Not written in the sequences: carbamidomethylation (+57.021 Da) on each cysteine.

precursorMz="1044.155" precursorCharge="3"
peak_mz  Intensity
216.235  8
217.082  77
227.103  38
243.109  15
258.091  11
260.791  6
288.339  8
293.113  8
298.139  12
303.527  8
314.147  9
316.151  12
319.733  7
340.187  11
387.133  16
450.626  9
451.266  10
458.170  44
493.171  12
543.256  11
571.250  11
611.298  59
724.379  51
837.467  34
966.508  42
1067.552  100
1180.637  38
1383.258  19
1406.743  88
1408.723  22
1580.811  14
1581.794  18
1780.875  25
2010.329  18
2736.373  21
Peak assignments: y3 +YLR 451.266 | y4 +C 611.298 | y5 +L 724.379 | y6 +L 837.467 | y7 +E 966.508 | y8 +T 1067.552 | y9 +L 1180.637 | y11 +PE 1406.743 | y13 +SS 1580.811 | y15 +AE 1780.875 | b2 +SE 217.082 | b3 +V 316.151 | b3-H2O 298.139 | int(PE) 227.103 | int(NQ) 243.109 | int(NQA) 314.147 | int(PEL) 340.187
Top hit: SEVNQAFEDDSKAESSPELTELLCYLR 0.90
Elemental formula: C133H208N34O51S
Cleavages seen: 12 of 26
Protein: Cell polarity protein (A0A3Q0KRM4)
Measured neutral mass: 3129.443 Da
Stretches of unproven order: S1-E2, N4-K12, A13-E14, P17-E18, Y25-R27

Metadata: The sample material stems from Schistosoma mansoni. Sample conditions: material: esophageal fragment; time: adult, 45 days after mouse infection. Cleaved with trypsin.